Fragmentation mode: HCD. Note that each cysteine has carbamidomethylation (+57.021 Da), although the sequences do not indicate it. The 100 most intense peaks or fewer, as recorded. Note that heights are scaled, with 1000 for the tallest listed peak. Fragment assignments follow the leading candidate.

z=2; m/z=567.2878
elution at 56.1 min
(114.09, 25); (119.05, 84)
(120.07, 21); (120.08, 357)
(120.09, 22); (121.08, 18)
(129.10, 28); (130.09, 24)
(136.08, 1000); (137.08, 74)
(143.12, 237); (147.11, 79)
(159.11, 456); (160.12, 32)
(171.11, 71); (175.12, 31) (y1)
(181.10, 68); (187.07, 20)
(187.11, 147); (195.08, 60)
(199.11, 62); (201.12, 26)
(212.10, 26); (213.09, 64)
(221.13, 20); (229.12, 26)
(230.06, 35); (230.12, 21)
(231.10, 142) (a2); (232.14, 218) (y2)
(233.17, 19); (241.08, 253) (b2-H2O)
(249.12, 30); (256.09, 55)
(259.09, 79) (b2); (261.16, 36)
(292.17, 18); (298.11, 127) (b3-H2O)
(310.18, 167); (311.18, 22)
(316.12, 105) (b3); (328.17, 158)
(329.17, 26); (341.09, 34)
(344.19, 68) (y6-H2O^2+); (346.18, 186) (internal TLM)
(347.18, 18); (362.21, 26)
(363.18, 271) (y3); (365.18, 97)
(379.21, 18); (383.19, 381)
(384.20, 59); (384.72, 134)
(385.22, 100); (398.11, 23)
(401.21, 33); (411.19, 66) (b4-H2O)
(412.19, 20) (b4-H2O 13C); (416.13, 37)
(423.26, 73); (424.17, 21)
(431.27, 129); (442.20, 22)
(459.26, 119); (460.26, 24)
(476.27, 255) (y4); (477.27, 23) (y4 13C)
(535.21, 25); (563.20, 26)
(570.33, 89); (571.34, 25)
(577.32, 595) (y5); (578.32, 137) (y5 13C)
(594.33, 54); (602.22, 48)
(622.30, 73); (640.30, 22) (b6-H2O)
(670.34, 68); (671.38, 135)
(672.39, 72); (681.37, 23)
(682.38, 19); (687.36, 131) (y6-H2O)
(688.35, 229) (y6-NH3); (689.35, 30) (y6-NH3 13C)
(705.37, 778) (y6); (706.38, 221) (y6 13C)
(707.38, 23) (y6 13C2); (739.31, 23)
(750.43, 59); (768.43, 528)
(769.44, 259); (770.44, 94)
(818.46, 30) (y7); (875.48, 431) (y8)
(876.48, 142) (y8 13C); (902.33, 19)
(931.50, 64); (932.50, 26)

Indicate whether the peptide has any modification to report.
No.

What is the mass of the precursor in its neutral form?
Taking the proton mass 1.00728 off the m/z and then multiplying by 2 gives 1132.561 Da.

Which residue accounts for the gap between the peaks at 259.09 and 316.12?
The step is 57.03; glycine (G) has residue mass 57.02 and matches it.

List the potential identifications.
#1 EEGIQTLMGR [near certain, 99%]

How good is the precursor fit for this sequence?
theoretical_mz=567.2846; error=+5.6 ppm.

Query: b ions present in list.
b2 and b3.